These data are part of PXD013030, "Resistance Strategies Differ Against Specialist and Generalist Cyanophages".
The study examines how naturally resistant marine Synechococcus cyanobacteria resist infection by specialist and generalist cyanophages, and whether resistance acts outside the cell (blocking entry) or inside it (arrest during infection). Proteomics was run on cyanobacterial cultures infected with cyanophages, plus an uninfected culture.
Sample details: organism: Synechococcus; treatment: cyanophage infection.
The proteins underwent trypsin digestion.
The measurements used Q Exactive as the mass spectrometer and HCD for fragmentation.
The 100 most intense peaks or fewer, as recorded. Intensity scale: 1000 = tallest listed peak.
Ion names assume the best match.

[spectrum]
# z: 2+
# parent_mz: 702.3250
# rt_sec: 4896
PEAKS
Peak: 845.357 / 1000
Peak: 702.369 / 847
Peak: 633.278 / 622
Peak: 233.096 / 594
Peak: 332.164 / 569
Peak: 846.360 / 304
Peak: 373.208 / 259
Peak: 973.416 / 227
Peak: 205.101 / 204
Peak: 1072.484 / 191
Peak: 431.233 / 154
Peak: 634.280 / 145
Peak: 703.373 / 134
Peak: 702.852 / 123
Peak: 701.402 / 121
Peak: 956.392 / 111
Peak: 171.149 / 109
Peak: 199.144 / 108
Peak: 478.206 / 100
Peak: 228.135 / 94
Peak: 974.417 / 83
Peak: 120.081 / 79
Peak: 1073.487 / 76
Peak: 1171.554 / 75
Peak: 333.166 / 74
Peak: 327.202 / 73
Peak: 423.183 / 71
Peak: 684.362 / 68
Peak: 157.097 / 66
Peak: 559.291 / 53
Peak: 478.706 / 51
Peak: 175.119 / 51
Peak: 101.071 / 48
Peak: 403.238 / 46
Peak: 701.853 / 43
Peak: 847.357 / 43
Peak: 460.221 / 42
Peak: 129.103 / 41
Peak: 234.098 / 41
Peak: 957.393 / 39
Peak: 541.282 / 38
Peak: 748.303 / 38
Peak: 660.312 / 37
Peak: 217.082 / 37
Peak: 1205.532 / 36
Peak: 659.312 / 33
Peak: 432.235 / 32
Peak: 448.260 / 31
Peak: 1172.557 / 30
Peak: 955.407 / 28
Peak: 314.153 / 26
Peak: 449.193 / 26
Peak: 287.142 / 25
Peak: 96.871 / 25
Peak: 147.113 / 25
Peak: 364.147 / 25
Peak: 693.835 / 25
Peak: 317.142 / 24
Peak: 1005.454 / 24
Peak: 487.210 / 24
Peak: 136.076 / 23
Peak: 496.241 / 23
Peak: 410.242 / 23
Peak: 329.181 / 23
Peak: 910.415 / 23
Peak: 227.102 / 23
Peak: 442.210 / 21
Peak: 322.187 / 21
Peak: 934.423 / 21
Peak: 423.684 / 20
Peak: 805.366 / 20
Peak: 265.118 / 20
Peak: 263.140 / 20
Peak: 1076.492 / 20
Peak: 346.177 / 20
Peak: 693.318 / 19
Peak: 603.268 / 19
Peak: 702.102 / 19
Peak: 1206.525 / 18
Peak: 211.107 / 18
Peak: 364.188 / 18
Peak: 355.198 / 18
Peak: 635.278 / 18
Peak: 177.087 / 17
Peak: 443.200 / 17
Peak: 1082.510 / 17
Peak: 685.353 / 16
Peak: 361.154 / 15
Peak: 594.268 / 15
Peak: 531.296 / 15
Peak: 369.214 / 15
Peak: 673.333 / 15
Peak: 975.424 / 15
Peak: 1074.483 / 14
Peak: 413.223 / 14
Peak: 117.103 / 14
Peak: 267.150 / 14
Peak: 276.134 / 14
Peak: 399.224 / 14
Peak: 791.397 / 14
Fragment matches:
101.071 → Imm-Q
171.149 → internal VV-CO
175.119 → y1
199.144 → internal VV
205.101 → a2
228.135 → internal VQ
233.096 → b2
234.098 → b2 isotope
314.153 → b3-H2O
317.142 → y6²⁺
327.202 → internal VVQ
332.164 → b3
333.166 → b3 isotope
403.238 → a4
413.223 → b4-H2O
423.183 → y8²⁺
423.684 → y8²⁺ isotope
431.233 → b4
432.235 → b4 isotope
449.193 → y4
478.206 → y9-H2O²⁺
478.706 → y9-H2O²⁺ isotope
487.210 → y9²⁺
531.296 → a5
541.282 → b5-H2O
559.291 → b5
633.278 → y6
634.280 → y6 isotope
635.278 → y6 2nd isotope
693.318 → precursor-H2O²⁺
748.303 → y7
845.357 → y8
846.360 → y8 isotope
847.357 → y8 2nd isotope
955.407 → y9-H2O
956.392 → y9-NH3
957.393 → y9-NH3 isotope
973.416 → y9
974.417 → y9 isotope
975.424 → y9 2nd isotope
1072.484 → y10
1073.487 → y10 isotope
1074.483 → y10 2nd isotope
1171.554 → y11
1172.557 → y11 isotope
Best candidate: TMVVQPDPSGGC[+57.0215]R
ID confidence: firm
PTMs: carbamidomethylation on C12; Calculated mass: 1402.6333 Da; Precursor error: +1.5 ppm; Explained intensity: 68%; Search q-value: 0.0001; Precursor neutral mass: 1402.635 Da; Residues the ladder does not order: T1-M2, P8-S9, G10-C12